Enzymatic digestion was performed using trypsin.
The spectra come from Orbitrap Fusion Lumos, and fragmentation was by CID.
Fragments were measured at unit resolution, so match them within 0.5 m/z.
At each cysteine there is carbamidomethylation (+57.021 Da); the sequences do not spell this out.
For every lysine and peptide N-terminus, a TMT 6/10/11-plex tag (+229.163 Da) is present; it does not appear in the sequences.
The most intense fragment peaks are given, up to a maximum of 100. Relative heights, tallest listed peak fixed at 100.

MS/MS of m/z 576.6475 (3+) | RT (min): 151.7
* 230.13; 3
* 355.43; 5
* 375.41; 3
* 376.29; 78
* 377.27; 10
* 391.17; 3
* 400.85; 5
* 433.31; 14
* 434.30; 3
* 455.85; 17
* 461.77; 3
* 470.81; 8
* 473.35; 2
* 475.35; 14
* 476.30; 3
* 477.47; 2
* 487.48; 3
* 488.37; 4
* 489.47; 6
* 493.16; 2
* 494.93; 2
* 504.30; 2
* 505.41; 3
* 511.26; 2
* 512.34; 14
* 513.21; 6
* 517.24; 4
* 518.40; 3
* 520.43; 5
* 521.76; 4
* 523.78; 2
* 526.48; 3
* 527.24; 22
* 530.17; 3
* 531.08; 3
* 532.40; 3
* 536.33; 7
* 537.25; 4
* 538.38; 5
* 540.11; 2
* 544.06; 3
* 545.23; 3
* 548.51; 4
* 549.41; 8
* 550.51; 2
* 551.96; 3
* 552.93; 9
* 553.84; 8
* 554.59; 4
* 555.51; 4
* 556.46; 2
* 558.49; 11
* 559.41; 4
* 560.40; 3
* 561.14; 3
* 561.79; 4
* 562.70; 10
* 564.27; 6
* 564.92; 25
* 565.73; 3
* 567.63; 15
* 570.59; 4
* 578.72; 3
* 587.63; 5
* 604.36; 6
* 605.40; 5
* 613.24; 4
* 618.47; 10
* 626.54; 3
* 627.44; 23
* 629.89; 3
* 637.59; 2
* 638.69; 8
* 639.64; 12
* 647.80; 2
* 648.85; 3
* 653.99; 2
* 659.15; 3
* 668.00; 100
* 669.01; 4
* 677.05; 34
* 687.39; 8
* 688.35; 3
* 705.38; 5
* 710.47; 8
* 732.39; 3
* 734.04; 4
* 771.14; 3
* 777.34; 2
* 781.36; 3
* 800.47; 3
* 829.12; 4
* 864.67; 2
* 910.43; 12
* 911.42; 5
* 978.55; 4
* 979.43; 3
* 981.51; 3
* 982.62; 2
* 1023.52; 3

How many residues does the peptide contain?
It has 11 residues.

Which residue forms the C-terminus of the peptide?
K, that is, lysine.

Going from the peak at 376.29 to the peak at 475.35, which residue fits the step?
Measured gap 99.06 versus residue mass 99.07: a match to valine (V).

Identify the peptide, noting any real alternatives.
  FDAM(ox)AELETVK - confident

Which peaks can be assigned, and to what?
668.00 b10-H2O(2+); 376.29 y1; 677.05 b10(2+); 627.44 b9(2+); 455.85 b6(2+); 475.35 y2; 512.34 b7(2+); 910.43 b6; 558.49 y3-H2O; 618.47 b9-H2O(2+); 687.39 y4-H2O; 705.38 y4; 911.42 b6+i; 1023.52 b7; 476.30 y2+i; 781.36 b5; 688.35 y4-H2O+i

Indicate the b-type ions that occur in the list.
b5, b6, b7, b9 and b10.